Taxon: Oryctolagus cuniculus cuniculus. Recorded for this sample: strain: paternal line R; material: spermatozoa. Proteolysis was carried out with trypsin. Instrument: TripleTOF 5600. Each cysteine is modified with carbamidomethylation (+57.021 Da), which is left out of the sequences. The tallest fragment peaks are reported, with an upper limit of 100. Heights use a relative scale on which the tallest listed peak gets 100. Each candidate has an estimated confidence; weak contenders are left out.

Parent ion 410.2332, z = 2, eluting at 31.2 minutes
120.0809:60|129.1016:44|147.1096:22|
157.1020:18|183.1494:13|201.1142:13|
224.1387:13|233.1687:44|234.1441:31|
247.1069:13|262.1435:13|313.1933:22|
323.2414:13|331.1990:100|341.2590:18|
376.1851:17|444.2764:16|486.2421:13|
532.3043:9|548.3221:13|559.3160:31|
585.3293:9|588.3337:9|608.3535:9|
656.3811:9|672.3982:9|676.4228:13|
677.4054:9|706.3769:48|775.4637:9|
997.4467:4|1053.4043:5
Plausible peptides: {"LFDLPSK": "99%"}
PTMs: none
Chemical formula: C39H62N8O11
Mass error: -2.4 ppm
Matched intensity: 58%
Backbone bonds with an ion: 5 of 6
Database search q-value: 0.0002
Protein: dual-specificity kinase (TESK2, G1ST43)
Precursor neutral mass: 818.452 Da
Matched peaks: 120.0809: immonium F; 129.1016: y1-H2O; 233.1687: a2; 234.1441: y2; 331.1990: y3; 376.1851: b3; 444.2764: y4; 559.3160: y5; 706.3769: y6